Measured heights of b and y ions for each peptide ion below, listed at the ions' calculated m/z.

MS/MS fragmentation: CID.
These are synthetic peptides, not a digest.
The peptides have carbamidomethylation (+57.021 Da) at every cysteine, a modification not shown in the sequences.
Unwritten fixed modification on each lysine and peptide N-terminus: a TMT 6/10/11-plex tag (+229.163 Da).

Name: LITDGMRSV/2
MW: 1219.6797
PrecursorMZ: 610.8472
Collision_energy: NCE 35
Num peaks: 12
343.254 12 b1
456.338 12 b2
508.792 29 b7++
549.281 97 y5
552.308 11 b8++
557.386 4 b3
664.308 2 y6
672.413 100 b4
729.434 6 b5
765.356 9 y7
860.475 6 b6
878.440 15 y8

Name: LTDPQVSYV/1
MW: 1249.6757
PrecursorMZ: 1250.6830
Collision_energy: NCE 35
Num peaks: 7
444.302 4 b2
559.329 100 b3
692.361 6 y6
784.440 19 b5
883.509 34 b6
970.541 22 b7
1133.604 22 b8

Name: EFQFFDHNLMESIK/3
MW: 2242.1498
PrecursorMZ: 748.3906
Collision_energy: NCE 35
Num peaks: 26
359.213 2 b1
376.276 19 y1
489.360 12 y2
506.281 2 b2
576.392 41 y3
590.785 19 b7++
600.834 10 y8++
634.340 9 b3
647.806 100 b8++
658.348 3 y9++
704.348 76 b9++
705.434 49 y4
731.882 1 y10++
769.869 19 b10++
781.408 6 b4
834.390 35 b11++
836.475 44 y5
869.445 19 y12++
877.906 11 b12++
928.477 7 b5
934.448 3 b13++
942.979 2 y13++
949.559 21 y6
1043.504 28 b6
1063.602 10 y7
1180.562 3 b7

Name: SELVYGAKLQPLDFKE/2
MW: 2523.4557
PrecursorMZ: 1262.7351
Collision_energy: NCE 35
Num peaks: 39
446.245 20 b2
505.318 17 y2
559.329 27 b3
609.850 1 y8++
652.387 85 y3
653.892 19 b8++
658.397 34 b4
710.434 3 b9++
767.414 15 y4
774.464 15 b10++
788.479 6 y9++
821.461 21 b5
823.998 7 y10++
852.508 15 y11++
878.482 18 b6
879.532 7 b12++
880.498 7 y5
934.040 23 y12++
937.045 38 b13++
949.519 15 b7
977.551 100 y6
983.574 8 y13++
1010.580 6 b14++
1040.116 17 y14++
1104.638 8 y15++
1105.609 11 y7
1189.208 42 b15++
1218.693 33 y8
1306.777 41 b8
1419.861 39 b9
1547.920 80 b10
1575.951 16 y9
1644.973 3 b11
1646.988 7 y10
1704.010 32 y11
1758.057 9 b12
1867.073 21 y12
1873.083 64 b13
1966.141 6 y13